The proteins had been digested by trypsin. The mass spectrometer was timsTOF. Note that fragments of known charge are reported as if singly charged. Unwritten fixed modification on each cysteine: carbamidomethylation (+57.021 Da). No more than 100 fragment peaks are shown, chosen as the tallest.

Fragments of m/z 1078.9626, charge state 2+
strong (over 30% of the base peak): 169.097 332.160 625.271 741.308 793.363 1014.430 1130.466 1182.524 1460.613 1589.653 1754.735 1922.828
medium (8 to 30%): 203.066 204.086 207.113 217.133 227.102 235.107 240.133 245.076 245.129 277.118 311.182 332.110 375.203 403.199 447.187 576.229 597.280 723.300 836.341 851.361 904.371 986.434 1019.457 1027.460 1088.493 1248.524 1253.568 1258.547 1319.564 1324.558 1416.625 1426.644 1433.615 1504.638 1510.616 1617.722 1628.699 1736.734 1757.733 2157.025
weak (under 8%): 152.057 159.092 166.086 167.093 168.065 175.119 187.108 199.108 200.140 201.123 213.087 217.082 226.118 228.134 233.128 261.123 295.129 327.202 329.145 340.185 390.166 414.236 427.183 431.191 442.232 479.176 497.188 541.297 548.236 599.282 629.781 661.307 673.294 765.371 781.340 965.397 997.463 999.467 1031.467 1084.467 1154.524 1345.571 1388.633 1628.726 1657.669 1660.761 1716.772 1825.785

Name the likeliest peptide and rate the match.
YAPAPFGEGHPEYPFSDEF (near certain, 99%)

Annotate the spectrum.
166.086 y1, 207.113 a2, 235.107 b2, 240.133 int APA, 277.118 y2-H2O, 295.129 y2, 332.110 int SDE, 332.160 b3, 375.203 a4, 390.166 int PEY, 403.199 b4, 431.191 int PFGE, 447.187 int PFSD, 479.176 y4-H2O, 497.188 y4, 576.229 int PFSDE, 599.282 int PAPFGE, 625.271 y10-H2O(2+), 723.300 y6-H2O, 741.308 y6, 904.371 y7, 999.467 a10, 1027.460 b10, 1130.466 y9, 1253.568 b12, 1324.558 y11, 1388.633 a13, 1416.625 b13, 1510.616 y13, 1657.669 y14, 1660.761 b15, 1736.734 y15-H2O, 1754.735 y15, 1825.785 y16, 1922.828 y17

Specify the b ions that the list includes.
b2, b3, b4, b10, b12, b13 and b15.

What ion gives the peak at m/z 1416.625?
The ion observed at m/z 1416.625 is b13. It represents the first 13 residues (YAPAPFGEGHPEY), charge 1+.

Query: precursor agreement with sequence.
The m/z calculates to 1078.9654, so the error is -2.6 ppm.

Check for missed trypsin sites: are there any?
Count: 0.